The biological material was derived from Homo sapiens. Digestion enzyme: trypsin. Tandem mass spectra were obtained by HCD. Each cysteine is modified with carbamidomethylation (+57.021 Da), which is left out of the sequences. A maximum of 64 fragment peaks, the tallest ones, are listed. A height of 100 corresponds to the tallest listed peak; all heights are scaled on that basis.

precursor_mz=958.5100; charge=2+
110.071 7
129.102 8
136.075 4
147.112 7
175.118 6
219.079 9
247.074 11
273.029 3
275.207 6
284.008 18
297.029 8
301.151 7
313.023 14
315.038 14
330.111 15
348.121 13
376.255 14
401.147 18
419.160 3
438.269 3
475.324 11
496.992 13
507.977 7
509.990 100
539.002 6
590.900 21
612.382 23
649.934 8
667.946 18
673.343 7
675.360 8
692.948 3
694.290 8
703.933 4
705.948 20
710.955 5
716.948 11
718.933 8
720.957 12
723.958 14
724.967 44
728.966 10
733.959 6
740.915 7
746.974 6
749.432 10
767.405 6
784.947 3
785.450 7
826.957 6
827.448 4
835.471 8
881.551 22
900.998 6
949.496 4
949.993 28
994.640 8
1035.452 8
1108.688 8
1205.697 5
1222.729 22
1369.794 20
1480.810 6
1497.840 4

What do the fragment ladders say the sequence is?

The precursor at m/z 958.5100 with charge 2+ has a neutral mass of 1915.005 Da.

Stepping through the y ions from the C-terminus, beginning from water plus a proton (19.018):
y1 147.112: +128.094 = K
y2 275.207: +128.095 = K
y3 376.255: +101.048 = T
y4 475.324: +99.069 = V
y5 612.382: +137.058 = H
y 881.551: +269.169 = possibly L/I + R (order not shown)
y 994.640: +113.089 = L/I
y 1108.688: +114.048 = N
y 1222.729: +114.041 = N
y 1369.794: +147.065 = F
y 1497.840: +128.046 = Q
From the last y ion to the whole peptide (MH+): 418.17 = residues not identified by this step

Start at 1.007 (a proton) and follow the b series from the N-terminus:
b2 247.074: +246.067 = possibly D + M (order not shown)
b3 348.121: +101.047 = T
b4 419.160: +71.039 = A
b6 694.290: +275.130 = possibly F + Q, or K + M(+15.99) (order not shown)
b 1035.452: +341.162 = residues not identified by this step

From these steps alone: <246.067>TAQFNNL<269.169>HVTKK. Each L may be isoleucine.

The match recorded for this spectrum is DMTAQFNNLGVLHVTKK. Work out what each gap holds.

246.067 = DM (calculated 246.067)
269.169 = GVL (calculated 269.174)
Peptide mass: 1914.999 Da (calculated).

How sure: fairly high, 90%
Fragment matches:
| m/z | ion |
|---|---|
| 110.071 | immonium H |
| 129.102 | y1-H2O |
| 147.112 | y1 |
| 219.079 | a2 |
| 247.074 | b2 |
| 275.207 | y2 |
| 301.151 | int TAQ |
| 330.111 | b3-H2O |
| 348.121 | b3 |
| 376.255 | y3 |
| 401.147 | b4-H2O |
| 419.160 | b4 |
| 475.324 | y4 |
| 612.382 | y5 |
| 694.290 | b6 |
| 740.915 | y13-NH3²⁺ |
| 749.432 | y13²⁺ |
| 784.947 | y14²⁺ |
| 826.957 | y15-NH3²⁺ |
| 835.471 | y15²⁺ |
| 881.551 | y8 |
| 900.998 | y16²⁺ |
| 949.496 | p-H2O²⁺ |
| 949.993 | p-NH3²⁺ |
| 994.640 | y9 |
| 1035.452 | b9 |
| 1108.688 | y10 |
| 1205.697 | y11-NH3 |
| 1222.729 | y11 |
| 1369.794 | y12 |
| 1480.810 | y13-NH3 |
| 1497.840 | y13 |